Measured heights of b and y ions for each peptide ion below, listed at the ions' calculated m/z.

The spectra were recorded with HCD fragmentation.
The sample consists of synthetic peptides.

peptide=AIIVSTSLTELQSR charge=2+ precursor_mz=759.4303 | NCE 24
175.119 4 y1
185.128 40 b2
262.151 20 y2
298.213 100 b3
390.210 19 y3
397.281 45 b4
484.313 16 b5
503.294 20 y4
517.777 1 y9²⁺
561.293 3 y10²⁺
585.361 4 b6
610.828 10 y11²⁺
632.336 22 y5
667.370 22 y12²⁺
672.393 5 b7
723.912 1 y13²⁺
733.384 52 y6
785.477 4 b8
846.468 26 y7
886.524 3 b9
933.500 36 y8
1015.567 2 b10
1034.548 29 y9
1121.580 73 y10
1128.651 3 b11
1220.648 35 y11
1256.710 1 b12
1333.732 8 y12
1343.742 1 b13

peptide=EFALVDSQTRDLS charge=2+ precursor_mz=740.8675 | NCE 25
106.050 1 y1
219.134 3 y2
277.118 30 b2
334.161 1 y3
348.155 70 b3
360.188 1 y6²⁺
461.239 36 b4
490.262 9 y4
510.751 2 y9²⁺
560.308 15 b5
567.293 4 y10²⁺
574.291 1 b10²⁺
591.310 16 y5
602.812 3 y11²⁺
631.804 18 b11²⁺
675.335 3 b6
676.346 1 y12²⁺
688.346 4 b12²⁺
719.368 8 y6
762.367 1 b7
806.400 28 y7
890.425 1 b8
921.427 100 y8
991.473 1 b9
1020.496 72 y9
1133.580 25 y10
1147.574 3 b10
1204.617 19 y11
1262.601 8 b11
1351.685 1 y12
1375.685 1 b12

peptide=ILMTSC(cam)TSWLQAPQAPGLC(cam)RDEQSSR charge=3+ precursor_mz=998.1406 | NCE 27
175.119 17 y1
227.175 81 b2
358.216 11 b3
459.264 5 b4
477.242 5 y4
546.296 4 b5
606.284 10 y5
652.804 32 y11²⁺
688.323 10 y12²⁺
752.352 5 y13²⁺
800.878 100 y14²⁺
836.397 54 y15²⁺
900.426 50 y16²⁺
956.968 51 y17²⁺
1050.008 27 y18²⁺
1093.524 24 y19²⁺
1144.048 29 y20²⁺
1224.063 26 y21²⁺
1267.579 27 y22²⁺
1318.103 20 y23²⁺
1375.638 6 y12
1383.623 16 y24²⁺

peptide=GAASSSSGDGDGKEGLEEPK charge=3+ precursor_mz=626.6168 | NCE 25
129.066 29 b2
147.113 2 y1
200.103 24 b3
244.166 12 y2
287.135 17 b4
373.208 2 y3
374.167 6 b5
461.199 2 b6
493.761 7 y9²⁺
502.251 2 y4
579.786 4 y11²⁺
637.299 3 y12²⁺
665.810 16 y13²⁺
672.356 3 y6
709.326 35 y14²⁺
752.842 60 y15²⁺
796.358 94 y16²⁺
801.399 4 y7
839.874 100 y17²⁺
866.369 6 b19²⁺
875.392 55 y18²⁺
986.515 2 y9

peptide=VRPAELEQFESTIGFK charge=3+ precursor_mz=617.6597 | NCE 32
147.113 11 y1
256.177 21 b2
277.158 6 b5²⁺
283.171 1 y5²⁺
294.181 10 y2
326.687 1 y6²⁺
333.700 11 b6²⁺
351.203 44 y3
398.222 20 b7²⁺
424.267 8 b4
462.251 15 b8²⁺
464.287 18 y4
464.742 3 y8²⁺
528.772 1 y9²⁺
535.785 8 b9²⁺
553.309 100 b5
565.334 13 y5
600.306 3 b10²⁺
643.822 1 b11²⁺
652.366 59 y6
666.393 81 b6
781.409 59 y7
795.436 68 b7
798.401 1 y14²⁺
923.495 43 b8
928.477 57 y8
1056.536 15 y9
1070.563 4 b9
1185.579 3 y10
1199.605 1 b10

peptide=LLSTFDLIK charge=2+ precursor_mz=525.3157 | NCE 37
147.113 30 y1
227.175 54 b2
260.197 35 y2
314.207 5 b3
368.716 1 y6²⁺
373.281 32 y3
415.255 1 b4
488.308 23 y4
562.324 2 b5
635.376 22 y5
677.350 11 b6
736.424 17 y6
790.435 1 b7
823.456 100 y7
936.540 18 y8

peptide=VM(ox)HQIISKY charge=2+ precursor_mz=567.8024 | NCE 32
182.081 100 y1
247.111 15 b2
310.176 19 y2
397.208 17 y3
444.751 31 y7²⁺
512.229 26 b4
625.313 26 b5
888.494 20 y7

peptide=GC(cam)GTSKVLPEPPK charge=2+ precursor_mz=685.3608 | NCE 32
147.113 6 y1
218.059 9 b2
244.166 28 y2
275.081 4 b3
341.218 100 y3
376.129 3 b4
402.208 1 b8²⁺
450.734 2 b9²⁺
463.161 2 b5
470.261 1 y4
515.255 1 b10²⁺
548.324 2 y10²⁺
563.782 1 b11²⁺
567.314 17 y5
576.835 5 y11²⁺
591.255 4 b6
656.850 4 y12²⁺
680.398 10 y6
690.324 16 b7
779.466 8 y7
803.408 25 b8
900.461 3 b9
907.561 5 y8
994.593 8 y9
1029.503 37 b10
1095.641 2 y10
1126.556 3 b11
1152.662 9 y11

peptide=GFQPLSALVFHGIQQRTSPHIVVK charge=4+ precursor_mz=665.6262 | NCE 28
147.113 3 y1
205.097 14 b2
246.181 2 y2
333.156 11 b3
345.250 2 y3
533.974 1 y14³⁺
582.846 6 y10²⁺
582.997 2 y15³⁺
616.020 2 y16³⁺
627.835 1 b12²⁺
653.714 4 y17³⁺
677.393 4 y18³⁺
706.404 16 y19³⁺
731.928 4 y13²⁺
744.099 8 y20³⁺
776.450 100 y21³⁺
800.458 4 y14²⁺
819.136 3 y22³⁺
873.992 8 y15²⁺
923.526 6 y16²⁺
980.068 2 y17²⁺
1059.103 5 y19²⁺

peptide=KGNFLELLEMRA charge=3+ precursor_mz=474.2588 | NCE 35
186.124 1 b2
189.102 1 y3²⁺
246.156 5 y2
280.663 2 b5²⁺
300.167 5 b3
310.165 4 y5²⁺
345.184 2 b6²⁺
366.707 1 y6²⁺
377.197 53 y3
447.235 32 b4
506.239 100 y4
560.319 22 b5
619.323 66 y5
689.362 47 b6
732.407 27 y6
802.446 27 b7
861.450 13 y7
915.530 2 b8

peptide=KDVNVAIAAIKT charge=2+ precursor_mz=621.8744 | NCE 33
120.066 4 y1
244.129 18 b2
248.160 100 y2
314.177 4 b6²⁺
343.198 17 b3
361.245 12 y3
370.719 10 b7²⁺
406.237 21 b8²⁺
432.282 9 y4
441.756 5 b9²⁺
457.241 6 b4
498.298 1 b10²⁺
503.319 13 y5
556.309 21 b5
562.345 1 b11²⁺
616.403 6 y6
627.346 27 b6
687.440 16 y7
740.430 29 b7
786.508 5 y8
811.467 28 b8
882.504 64 b9
900.551 8 y9
995.588 36 b10
999.620 6 y10
1114.647 8 y11